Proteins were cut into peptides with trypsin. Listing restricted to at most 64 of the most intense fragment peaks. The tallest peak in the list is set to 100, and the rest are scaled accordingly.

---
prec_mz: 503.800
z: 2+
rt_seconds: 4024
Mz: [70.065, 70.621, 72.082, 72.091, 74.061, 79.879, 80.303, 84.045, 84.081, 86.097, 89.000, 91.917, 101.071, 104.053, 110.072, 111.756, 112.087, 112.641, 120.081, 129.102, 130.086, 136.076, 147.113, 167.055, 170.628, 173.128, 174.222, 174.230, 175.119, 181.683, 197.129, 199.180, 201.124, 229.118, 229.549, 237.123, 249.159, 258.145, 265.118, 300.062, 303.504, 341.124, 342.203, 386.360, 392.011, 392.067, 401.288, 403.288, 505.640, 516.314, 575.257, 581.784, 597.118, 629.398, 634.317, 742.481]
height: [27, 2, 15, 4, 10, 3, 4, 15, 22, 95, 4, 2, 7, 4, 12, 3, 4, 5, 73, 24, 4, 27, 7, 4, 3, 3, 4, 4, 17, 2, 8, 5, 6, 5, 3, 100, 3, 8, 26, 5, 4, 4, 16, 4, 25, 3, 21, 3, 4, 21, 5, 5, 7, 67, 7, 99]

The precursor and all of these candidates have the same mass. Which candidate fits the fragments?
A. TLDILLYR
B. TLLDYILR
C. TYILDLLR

Answer: C
Compare the matched b and y ions: 1 for A, 2 for B and 6 for C.

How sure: 99%
Peak identities: 237.123 (a2), 742.481 (y6), 86.097 (imm. L/I), 629.398 (y5), 136.076 (imm. Y), 265.118 (b2), 401.288 (y3), 516.314 (y4), 175.119 (y1), 342.203 (internal-ILD), 74.061 (a1), 201.124 (internal-LD-CO), 229.118 (internal-LD), 112.087 (imm. R-NH3)